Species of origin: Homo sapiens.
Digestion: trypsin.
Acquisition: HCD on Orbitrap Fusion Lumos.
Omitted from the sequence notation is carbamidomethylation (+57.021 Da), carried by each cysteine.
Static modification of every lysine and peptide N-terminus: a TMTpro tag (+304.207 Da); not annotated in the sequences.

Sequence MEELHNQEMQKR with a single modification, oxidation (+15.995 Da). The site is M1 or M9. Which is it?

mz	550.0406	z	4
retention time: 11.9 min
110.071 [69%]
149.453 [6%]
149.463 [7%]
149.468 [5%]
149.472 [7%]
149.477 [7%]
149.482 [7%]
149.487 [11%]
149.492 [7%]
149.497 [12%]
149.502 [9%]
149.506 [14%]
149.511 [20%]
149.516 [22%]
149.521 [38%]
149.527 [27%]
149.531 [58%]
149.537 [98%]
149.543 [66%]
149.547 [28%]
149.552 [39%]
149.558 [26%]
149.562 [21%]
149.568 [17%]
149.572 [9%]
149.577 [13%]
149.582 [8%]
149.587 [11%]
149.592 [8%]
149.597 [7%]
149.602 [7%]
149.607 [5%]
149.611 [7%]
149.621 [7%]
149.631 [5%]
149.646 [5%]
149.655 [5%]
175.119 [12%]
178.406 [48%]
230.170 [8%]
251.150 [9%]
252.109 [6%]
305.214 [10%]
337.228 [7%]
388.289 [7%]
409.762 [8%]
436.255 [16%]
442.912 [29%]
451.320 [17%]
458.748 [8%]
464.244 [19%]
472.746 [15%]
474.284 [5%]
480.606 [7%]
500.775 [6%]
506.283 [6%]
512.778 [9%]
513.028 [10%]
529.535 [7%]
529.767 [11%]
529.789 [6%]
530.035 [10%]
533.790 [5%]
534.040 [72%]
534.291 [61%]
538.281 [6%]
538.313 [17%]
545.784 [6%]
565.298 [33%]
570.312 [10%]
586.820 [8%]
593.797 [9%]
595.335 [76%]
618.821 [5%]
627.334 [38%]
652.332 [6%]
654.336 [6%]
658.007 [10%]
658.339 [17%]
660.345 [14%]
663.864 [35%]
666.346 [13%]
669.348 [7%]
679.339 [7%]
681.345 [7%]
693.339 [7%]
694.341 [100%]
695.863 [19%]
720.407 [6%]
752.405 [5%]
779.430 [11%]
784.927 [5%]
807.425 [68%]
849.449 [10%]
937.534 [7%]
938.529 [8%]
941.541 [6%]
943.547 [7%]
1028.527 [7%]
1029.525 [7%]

MEELHNQEM[+15.9949]QKR, modified at M9. M9 fits y7^2 at 627.334, b3 at 694.341 and b4 at 807.425; the alternative, M1, fails to.

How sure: confident, 99%
Peak assignments: b3 = 694.341, y7-64^2 = 595.335, parent-64^4 = 534.040, Imm-H = 110.071, b4 = 807.425, parent-64^4 13C = 534.291, y7^2 = 627.334, y8-64^2 = 663.864, b2 = 565.298, y8^2 = 695.863, y8^3 = 464.244, y6-64^2 = 538.313, b1 = 436.255, b5^2 = 472.746, a3 = 666.346, y1 = 175.119, b6^2 = 529.767, a4 = 779.430, intact tag = 305.214, y6^2 = 570.312, b7^2 = 593.797, parent-17^4 = 545.784, y5^2 = 506.283, y9-64^2 = 720.407, y5-64^2 = 474.284, y7-17^2 = 618.821, y9^2 = 752.405